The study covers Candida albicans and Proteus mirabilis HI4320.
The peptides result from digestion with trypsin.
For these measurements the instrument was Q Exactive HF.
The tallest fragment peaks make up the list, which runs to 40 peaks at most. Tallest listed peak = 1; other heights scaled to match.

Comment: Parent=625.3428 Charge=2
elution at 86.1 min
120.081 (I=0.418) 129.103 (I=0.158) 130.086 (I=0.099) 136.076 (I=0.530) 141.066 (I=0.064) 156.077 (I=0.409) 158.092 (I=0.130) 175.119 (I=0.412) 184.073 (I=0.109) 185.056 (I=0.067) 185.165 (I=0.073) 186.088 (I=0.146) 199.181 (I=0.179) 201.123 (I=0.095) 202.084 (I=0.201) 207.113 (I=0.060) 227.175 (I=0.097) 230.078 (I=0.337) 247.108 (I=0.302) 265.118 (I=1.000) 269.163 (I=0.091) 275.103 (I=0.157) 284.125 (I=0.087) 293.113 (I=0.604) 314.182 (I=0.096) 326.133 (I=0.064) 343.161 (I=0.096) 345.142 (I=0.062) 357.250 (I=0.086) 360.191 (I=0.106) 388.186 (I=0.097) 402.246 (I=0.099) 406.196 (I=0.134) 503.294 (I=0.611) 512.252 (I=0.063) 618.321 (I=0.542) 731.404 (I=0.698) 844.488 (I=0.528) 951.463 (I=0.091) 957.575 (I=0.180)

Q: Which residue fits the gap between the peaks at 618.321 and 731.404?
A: The two peaks differ by 113.083; this matches leucine or isoleucine (L/I), residue mass 113.084.

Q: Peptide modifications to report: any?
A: No.

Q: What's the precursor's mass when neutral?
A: 1248.671 Da, calculated as (m/z − 1.00728) × 2.

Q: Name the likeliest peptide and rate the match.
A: EYILIDTAGVR 0.99

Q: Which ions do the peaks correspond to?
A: 136.076 (imm(Y)); 158.092 (y1-17); 175.119 (y1); 199.181 (int(IL-28)); 227.175 (int(IL)); 265.118 (a2); 275.103 (b2-18); 293.113 (b2); 314.182 (y3-17); 345.142 (int(DTAG)); 388.186 (b3-18); 402.246 (y4); 406.196 (b3); 503.294 (y5); 618.321 (y6); 731.404 (y7); 844.488 (y8); 957.575 (y9)